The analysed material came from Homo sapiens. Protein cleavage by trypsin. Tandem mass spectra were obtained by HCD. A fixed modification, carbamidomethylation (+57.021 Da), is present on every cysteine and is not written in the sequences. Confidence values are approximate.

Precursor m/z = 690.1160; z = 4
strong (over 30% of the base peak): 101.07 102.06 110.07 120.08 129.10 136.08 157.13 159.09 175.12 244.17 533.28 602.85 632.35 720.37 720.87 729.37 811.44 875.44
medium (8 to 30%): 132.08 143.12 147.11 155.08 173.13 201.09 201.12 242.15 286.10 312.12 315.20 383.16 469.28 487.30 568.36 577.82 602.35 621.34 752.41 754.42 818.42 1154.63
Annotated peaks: 147.11 = y(1) +K | 244.17 = y(2) +P | 315.20 = y(3) +A | 533.28 = y(5) +AM[Oxidation] | 632.35 = y(6) +V | 818.42 = y(7) +W | 875.44 = y(8) +G | 1154.63 = b(11) | 577.82 = b(11)(2+) | 621.34 = b(12)(2+) +S | 729.37 = b(14)(2+) +ES | 129.10 = y(1)-18 | 469.28 = y(5)-64 | 754.42 = y(7)-64 | 811.44 = y(8)-64 | 720.37 = b(14)-18(2+) | 173.13 = int(LS-28) | 201.12 = int(LS) | 242.15 = int(IQ) | 101.07 = Imm-Q | 102.06 = Imm-E | 110.07 = Imm-H | 120.08 = Imm-F | 159.09 = Imm-W | 720.87 = b(14)-18(2+) isotope
Ranked matches: {"GSKLFNHLSAVSESIQALGWVAM[Oxidation]APK": "fairly high, 90%"}
Precursor error: +1.1 ppm | Protein: Adenylyl cyclase-associated protein 1 (CAP1, Q01518) | Measured neutral mass: 2756.435 Da | Order taken from the database: G1-V11, E13-S14, I15-L18, A22-M23